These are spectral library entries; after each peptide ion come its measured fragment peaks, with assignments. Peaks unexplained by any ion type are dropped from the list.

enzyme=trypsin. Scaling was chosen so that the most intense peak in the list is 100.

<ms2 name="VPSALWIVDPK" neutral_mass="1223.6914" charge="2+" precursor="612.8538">
<MZ>244.165 129.102 147.113 1028.575 757.423 256.129 226.155 369.212 555.291 169.133 197.128 941.543 238.118 668.375 159.091 563.318 571.347 130.086 870.508 514.265 359.191 654.360 468.281 355.197 767.448 440.285 1125.629 458.262</MZ>
<ab>100 23 18 18 17 16 16 14 13 12 10 9 8 8 7 7 7 7 7 6 6 6 6 5 5 5 5 4</ab>
<assignment>"y2" "y1-H2O" "y1" "y9" "y6" "int. PSA" "y2-H2O" "int. PSAL" "int. PSALW" "a2" "b2" "y8" "int. PSA-H2O" "int. PSALWI" "immonium W" "y10(2+)" "y5" "y1-NH3" "y7" "int. WIVD" "y3" "b6" "b5" "b4" "b7" "a5" "y10" "y4"</assignment>
</ms2>
ID confidence: 0.99

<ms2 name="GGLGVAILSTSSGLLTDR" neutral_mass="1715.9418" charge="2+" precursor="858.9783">
<MZ>1149.605 1036.522 175.118 1333.727 1262.690 949.491 427.264 356.227 285.154 455.259 848.444 290.145 201.123 185.128 228.133 171.112 143.117 761.412 157.133 540.347 568.342 197.127 215.138 550.333 384.222 187.143 674.381 183.112 199.180 391.190 227.174 200.139 504.275 341.215</MZ>
<ab>100 99 58 53 38 33 31 31 28 28 24 23 22 20 19 18 17 16 16 14 13 13 12 12 12 12 12 11 11 10 10 10 10 10</ab>
<assignment>"y11" "y10" "y1" "y13" "y12" "y9" "a6" "a5" "b4" "b6" "y8" "y2" "int. LS" "int. AI" "b3" "int. GL" "int. GL-CO" "y7" "int. AI-CO" "a7" "b7" "int. LT-H2O" "int. LT" "b7-H2O" "b5" "int. LT-CO" "y6" "int. LS-H2O" "int. IL-CO" "y3" "int. IL" "a3" "y4" "int. LGVA"</assignment>
</ms2>
ID confidence: 0.99